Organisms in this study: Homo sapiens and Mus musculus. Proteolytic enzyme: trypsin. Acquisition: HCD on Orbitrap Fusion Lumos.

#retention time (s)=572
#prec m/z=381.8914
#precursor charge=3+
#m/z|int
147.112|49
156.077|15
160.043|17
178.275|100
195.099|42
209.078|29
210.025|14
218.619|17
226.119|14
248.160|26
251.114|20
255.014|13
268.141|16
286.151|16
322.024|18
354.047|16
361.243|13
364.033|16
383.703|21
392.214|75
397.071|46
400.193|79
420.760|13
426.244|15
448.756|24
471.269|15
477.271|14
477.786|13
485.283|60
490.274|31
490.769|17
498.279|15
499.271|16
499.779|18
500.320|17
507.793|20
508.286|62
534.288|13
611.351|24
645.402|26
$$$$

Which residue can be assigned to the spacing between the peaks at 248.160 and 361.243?
Difference 113.083, in line with leucine or isoleucine (L/I) (residue mass 113.084).

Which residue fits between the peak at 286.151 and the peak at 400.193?
Between the peaks lies a gap of 114.042, matching asparagine (N), for which the residue mass is 114.043.

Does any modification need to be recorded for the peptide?
No, there is none to report.

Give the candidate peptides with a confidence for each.
ERNVQRLTK 0.99

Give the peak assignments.
147.112 [y1], 248.160 [y2], 268.141 [b2-H2O], 286.151 [b2], 361.243 [y3], 383.703 [b6-NH3++], 392.214 [b6++], 400.193 [b3], 420.760 [y7-H2O++], 448.756 [b7++], 490.274 [b8-H2O++], 490.769 [b8-NH3++], 498.279 [internal-RNVQ], 500.320 [y4-NH3], 645.402 [y5]

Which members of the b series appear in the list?
b2, b3, b6 and b7.

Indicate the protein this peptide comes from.
Centrosomal protein of 85 kDa-like (CEP85L, Q5SZL2, Homo sapiens), residues 662 to 670.

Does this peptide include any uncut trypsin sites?
No cut occurred after R2 and R6, so the count is 2.

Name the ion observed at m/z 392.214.
Ion b6++ is the peak at m/z 392.214: the first 6 residues (ERNVQR), charge 2+.